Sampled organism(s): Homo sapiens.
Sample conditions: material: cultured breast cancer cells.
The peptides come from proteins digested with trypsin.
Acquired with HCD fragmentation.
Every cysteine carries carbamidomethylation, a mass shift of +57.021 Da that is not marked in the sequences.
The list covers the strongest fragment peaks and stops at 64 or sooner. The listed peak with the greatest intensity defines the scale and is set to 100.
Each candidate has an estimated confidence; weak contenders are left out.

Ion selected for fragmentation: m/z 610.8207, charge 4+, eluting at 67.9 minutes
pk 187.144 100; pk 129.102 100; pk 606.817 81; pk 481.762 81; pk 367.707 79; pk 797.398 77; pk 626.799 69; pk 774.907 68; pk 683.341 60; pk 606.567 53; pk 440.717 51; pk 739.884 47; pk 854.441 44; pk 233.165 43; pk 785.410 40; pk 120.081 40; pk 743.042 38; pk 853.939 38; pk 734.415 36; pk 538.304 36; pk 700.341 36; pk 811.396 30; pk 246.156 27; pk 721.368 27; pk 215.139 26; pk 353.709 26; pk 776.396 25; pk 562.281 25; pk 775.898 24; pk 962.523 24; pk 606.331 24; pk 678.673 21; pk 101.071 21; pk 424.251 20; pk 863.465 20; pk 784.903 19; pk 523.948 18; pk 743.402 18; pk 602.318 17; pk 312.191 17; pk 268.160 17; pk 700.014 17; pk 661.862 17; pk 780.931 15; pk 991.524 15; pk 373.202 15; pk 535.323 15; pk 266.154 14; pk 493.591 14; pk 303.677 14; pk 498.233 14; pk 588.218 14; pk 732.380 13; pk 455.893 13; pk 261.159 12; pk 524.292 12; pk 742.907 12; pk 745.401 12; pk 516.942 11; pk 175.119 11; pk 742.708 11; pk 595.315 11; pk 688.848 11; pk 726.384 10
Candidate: HRLQAQLDLIEKDYADREAR
How sure: 99%
Mass error: -3.3 ppm
Intensity explained: 51%
Bond coverage: 13 of 19
From protein: Fructosamine-3-kinase (FN3K, Q9H479)
Organism: Homo sapiens
Observed mass: 2439.254 Da
Matched peaks:
imm Q	101.071
y1	175.119
y2	246.156
y4++	266.154
b4++	268.160
b5++	303.677
b6++	367.707
b7++	424.251
y7++	440.717
y11+++	455.893
b8++	481.762
y12+++	493.591
y8++	498.233
b9++	538.304
y9++	562.281
precursor-NH3++++	606.567
precursor-NH3++++ isotope	606.817
y10++	626.799
y11++	683.341
y6-NH3	700.341
b18+++	732.380
y12++	739.884
b13++	780.931
y13++	797.398
y14++	853.939
y14++ isotope	854.441
b8	962.523